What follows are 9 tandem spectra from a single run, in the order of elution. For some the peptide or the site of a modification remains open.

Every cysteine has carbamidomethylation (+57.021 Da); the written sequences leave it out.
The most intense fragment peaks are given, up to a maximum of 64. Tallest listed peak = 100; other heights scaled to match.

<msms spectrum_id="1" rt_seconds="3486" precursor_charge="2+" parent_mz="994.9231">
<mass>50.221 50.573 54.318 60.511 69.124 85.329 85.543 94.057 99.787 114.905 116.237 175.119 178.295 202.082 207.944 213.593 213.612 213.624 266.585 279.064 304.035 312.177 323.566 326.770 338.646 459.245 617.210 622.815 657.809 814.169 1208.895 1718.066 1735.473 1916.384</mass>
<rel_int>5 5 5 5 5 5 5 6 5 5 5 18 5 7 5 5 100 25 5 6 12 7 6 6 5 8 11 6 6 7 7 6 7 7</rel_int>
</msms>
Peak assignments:
175.119,y1
617.210,b6
459.245,y3
312.177,y2
202.082,b2
Candidate: NSDGQDLGYGYEGSSFHR
Chance of being right: 90%
Elemental formula: C84H117N25O32
Species: Cryptococcus neoformans
Neutral mass: 1987.832 Da

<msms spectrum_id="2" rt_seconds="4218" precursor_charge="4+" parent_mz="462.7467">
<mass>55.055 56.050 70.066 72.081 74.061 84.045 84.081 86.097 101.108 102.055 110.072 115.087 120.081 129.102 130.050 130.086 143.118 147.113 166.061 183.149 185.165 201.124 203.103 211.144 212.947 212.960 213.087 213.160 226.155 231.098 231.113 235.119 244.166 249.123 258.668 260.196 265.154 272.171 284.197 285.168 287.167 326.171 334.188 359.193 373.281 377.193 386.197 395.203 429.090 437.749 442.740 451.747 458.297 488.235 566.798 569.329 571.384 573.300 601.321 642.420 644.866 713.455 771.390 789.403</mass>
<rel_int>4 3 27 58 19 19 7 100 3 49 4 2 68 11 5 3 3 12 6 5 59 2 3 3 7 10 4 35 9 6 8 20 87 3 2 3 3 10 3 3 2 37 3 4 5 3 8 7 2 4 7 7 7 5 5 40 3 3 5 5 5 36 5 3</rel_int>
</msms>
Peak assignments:
86.097,Imm-L/I
244.166,y2
120.081,Imm-F
102.055,Imm-E
569.329,y5
326.171,internal PID
70.066,Imm-P
74.061,y1^2
84.045,Imm-E-H2O
147.113,y1
129.102,y1-H2O
226.155,y2-H2O
231.113,internal FT-H2O
386.197,b8-H2O^2
451.747,b9^2
84.081,Imm-K-NH3
442.740,b9-H2O^2
395.203,b8^2
231.098,internal TE
183.149,internal PI-CO
601.321,b6
566.798,b11-H2O^2
488.235,b5
771.390,b8-H2O
213.087,internal DP
110.072,Imm-H
359.193,y3
203.103,internal TE-CO
130.086,y1-NH3
285.168,y5^2
211.144,internal PI
789.403,b8
101.108,Imm-K
249.123,internal FT
115.087,a2
201.124,internal IS
Candidate: AAHHAISTLFTEPIDPK
Chance of being right: 99%
Elemental formula: C84H130N22O25
Species: Cryptococcus neoformans
Neutral mass: 1846.958 Da

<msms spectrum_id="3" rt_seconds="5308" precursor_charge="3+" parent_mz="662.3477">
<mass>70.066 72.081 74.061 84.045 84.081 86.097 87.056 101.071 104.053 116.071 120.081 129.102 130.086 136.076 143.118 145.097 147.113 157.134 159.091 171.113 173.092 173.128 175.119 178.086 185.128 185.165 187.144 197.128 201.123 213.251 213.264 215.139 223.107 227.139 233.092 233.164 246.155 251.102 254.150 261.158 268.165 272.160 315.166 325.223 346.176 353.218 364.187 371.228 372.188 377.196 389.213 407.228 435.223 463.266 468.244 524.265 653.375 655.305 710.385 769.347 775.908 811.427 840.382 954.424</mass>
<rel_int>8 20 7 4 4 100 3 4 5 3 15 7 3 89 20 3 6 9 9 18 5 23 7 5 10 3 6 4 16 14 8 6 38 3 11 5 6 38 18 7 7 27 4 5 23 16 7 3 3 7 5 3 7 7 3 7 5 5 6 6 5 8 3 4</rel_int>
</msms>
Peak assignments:
86.097,Imm-L/I
136.076,Imm-Y
251.102,b2
223.107,a2
272.160,internal SLA
346.176,b3-H2O
173.128,internal SL-CO
254.150,internal SLA-H2O
201.123,internal SL
233.092,b2-H2O
185.128,internal LA
157.134,internal LA-CO
70.066,Imm-P
811.427,y14^2
74.061,y1^2
129.102,y1-H2O
435.223,b4
261.158,y2
364.187,b3
147.113,y1
710.385,y12^2
775.908,y13^2
104.053,Imm-M
389.213,y3
84.081,Imm-K-NH3
101.071,Imm-Q
84.045,Imm-Q-NH3
407.228,a4
372.188,y3-NH3
130.086,y1-NH3
87.056,Imm-N
Candidate: YSLAMDAIDRLPHLQNK
Chance of being right: 90%
Elemental formula: C87H141N25O26S
Species: Cryptococcus neoformans
Neutral mass: 1984.021 Da

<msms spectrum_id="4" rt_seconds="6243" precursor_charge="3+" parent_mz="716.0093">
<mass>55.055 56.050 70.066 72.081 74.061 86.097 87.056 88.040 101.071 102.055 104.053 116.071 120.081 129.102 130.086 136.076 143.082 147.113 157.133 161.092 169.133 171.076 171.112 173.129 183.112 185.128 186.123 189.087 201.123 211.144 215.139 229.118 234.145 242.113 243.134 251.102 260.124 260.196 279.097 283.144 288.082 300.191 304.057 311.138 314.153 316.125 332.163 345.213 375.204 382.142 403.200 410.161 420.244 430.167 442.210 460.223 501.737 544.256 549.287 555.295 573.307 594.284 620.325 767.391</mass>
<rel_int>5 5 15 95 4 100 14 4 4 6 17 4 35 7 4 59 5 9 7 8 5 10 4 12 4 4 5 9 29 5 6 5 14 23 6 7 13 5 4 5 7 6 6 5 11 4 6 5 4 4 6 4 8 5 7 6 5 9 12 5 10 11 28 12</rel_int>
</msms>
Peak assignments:
86.097,Imm-L/I
72.081,Imm-V
136.076,Imm-Y
120.081,Imm-F
201.123,b2
620.325,y6
104.053,Imm-M
234.145,y2
87.056,Imm-N
173.129,a2
549.287,y5
767.391,y7
314.153,b3-H2O
573.307,b6
147.113,y1
420.244,y4
129.102,y1-H2O
442.210,b5-H2O
251.102,internal DY-CO
403.200,b4
332.163,b3
102.055,Imm-E
460.223,b5
311.138,internal YF
555.295,b6-H2O
430.167,internal NSNN
283.144,internal YF-CO
130.086,y1-NH3
316.125,internal NSN
279.097,internal DY
183.112,b2-H2O
88.040,Imm-D
74.061,y1^2
171.112,internal GL
375.204,a4
Candidate: ISMAGLNSNNVDYFAESVSK
Chance of being right: 99%
Elemental formula: C92H144N24O33S
Species: Cryptococcus neoformans
Neutral mass: 2145.006 Da

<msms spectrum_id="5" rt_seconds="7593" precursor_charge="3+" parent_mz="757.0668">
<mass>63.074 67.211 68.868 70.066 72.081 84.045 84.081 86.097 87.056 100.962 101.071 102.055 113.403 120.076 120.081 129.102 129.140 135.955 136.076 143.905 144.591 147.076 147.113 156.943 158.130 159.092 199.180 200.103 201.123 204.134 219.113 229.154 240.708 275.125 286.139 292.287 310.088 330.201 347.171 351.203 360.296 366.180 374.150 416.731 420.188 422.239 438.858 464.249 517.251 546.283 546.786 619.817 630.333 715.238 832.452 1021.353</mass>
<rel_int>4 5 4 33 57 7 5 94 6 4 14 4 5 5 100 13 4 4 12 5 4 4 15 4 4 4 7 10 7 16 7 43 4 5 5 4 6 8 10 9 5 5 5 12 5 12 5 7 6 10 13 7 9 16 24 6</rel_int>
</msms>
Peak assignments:
120.081,Imm-F
86.097,Imm-L/I
70.066,Imm-P
832.452,y8
204.134,y2
147.113,y1
101.071,Imm-Q
129.102,y1-H2O
416.731,y8^2
422.239,y4
200.103,internal AQ
347.171,internal FAQ
546.283,b9^2
630.333,b5
351.203,y3
84.045,Imm-E-H2O
219.113,internal FA
619.817,b10^2
201.123,internal LS
87.056,Imm-N
517.251,b4
366.180,internal FFA
84.081,Imm-K-NH3
275.125,b2
102.055,Imm-E
Candidate: HHEILLSNFFAQPEALAFGK
Chance of being right: 99%
Elemental formula: C107H157N27O28
Species: Cryptococcus neoformans
Neutral mass: 2268.179 Da

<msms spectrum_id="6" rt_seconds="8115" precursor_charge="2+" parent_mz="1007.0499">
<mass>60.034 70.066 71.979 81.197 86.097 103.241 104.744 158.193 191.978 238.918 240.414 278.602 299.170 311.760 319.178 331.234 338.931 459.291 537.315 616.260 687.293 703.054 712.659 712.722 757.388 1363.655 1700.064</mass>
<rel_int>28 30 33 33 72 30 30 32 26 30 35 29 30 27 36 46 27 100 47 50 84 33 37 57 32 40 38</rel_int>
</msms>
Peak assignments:
459.291,y5
687.293,b7
86.097,Imm-L/I
616.260,b6
331.234,y3
299.170,internal QAV
Candidate: VTDDGQAVIQLETAIGAAIK
Chance of being right: 60%
Close rivals: none of these (40%)
Neutral mass: 2012.085 Da

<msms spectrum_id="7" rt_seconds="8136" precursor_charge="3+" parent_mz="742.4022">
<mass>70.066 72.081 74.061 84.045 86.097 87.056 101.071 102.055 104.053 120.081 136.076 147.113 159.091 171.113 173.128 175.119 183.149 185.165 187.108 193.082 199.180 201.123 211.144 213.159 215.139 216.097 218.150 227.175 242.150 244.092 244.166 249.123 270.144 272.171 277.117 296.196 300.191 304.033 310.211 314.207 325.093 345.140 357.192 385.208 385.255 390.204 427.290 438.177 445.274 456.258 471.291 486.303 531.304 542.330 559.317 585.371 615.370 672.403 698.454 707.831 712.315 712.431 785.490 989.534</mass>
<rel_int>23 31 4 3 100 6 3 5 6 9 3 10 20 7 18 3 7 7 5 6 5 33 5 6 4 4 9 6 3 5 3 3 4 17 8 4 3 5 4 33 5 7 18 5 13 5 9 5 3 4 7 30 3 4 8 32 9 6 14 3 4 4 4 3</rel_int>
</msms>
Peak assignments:
86.097,Imm-L/I
314.207,internal LVT
201.123,internal VT
585.371,y5
72.081,Imm-V
486.303,y4
70.066,Imm-P
159.091,Imm-W
173.128,internal VT-CO
357.192,b3
272.171,y2
698.454,y6
385.255,y3
427.290,internal LLVT
185.165,internal LV-CO
345.140,internal TNE
183.149,internal LP-CO
171.113,b2
227.175,internal LL
87.056,Imm-N
213.159,internal LV
199.180,internal LL-CO
211.144,internal LP
102.055,Imm-E
244.092,internal NE
74.061,Imm-T
215.139,internal IT
216.097,internal TN
456.258,b4
296.196,internal LVT-H2O
84.045,Imm-E-H2O
175.119,y1
Candidate: VAWVGDTNNITNELLVTLPR
Chance of being right: 90%
Elemental formula: C99H161N27O31
Species: Cryptococcus neoformans
Neutral mass: 2224.185 Da

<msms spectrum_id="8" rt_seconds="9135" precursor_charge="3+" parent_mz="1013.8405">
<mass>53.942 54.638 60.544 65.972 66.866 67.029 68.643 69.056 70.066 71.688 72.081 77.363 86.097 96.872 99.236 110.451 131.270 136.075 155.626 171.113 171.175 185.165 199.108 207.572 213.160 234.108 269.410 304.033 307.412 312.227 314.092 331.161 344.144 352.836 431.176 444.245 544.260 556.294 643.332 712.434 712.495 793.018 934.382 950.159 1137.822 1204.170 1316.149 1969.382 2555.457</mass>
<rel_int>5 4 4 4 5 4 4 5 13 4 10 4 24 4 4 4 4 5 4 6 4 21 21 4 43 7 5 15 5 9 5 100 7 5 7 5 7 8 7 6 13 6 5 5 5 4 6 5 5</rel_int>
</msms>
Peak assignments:
213.160,b2
86.097,Imm-L/I
185.165,a2
70.066,Imm-P
72.081,Imm-V
312.227,b3
556.294,b5
643.332,b6
431.176,internal VDES
344.144,internal VDE
Candidate: LVVDESPSDDNSVAILHPNTMEALGLFR
Chance of being right: 60%
Close rivals: none of these (40%)
Neutral mass: 3038.500 Da

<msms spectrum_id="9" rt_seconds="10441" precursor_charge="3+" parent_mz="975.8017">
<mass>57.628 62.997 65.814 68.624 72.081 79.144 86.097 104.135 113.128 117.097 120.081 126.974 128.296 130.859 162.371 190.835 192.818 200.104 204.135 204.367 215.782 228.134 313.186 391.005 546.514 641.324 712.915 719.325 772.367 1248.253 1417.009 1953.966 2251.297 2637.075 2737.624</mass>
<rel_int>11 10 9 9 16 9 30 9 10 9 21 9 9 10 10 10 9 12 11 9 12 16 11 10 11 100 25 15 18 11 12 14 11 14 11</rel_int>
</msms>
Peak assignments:
641.324,y7
86.097,Imm-L/I
120.081,Imm-F
772.367,y8
228.134,internal VQ
72.081,Imm-V
719.325,b11^2
200.104,internal QA
204.135,y2
313.186,internal QAI
Candidate: IFQQEHYTENFVQAIFSAMPGGPEGK
Chance of being right: 60%
Close rivals: none of these (40%)
Neutral mass: 2924.383 Da

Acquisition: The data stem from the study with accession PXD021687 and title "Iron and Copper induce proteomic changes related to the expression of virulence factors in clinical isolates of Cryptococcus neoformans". The origin of the sample is Cryptococcus neoformans VNI. Experimental condition: strain: clinical isolate 2807 (VNI); material: cytoplasmic protein extract of yeast cells; medium: minimal medium. Cleavage enzyme: trypsin. The instrument used was Q Exactive HF.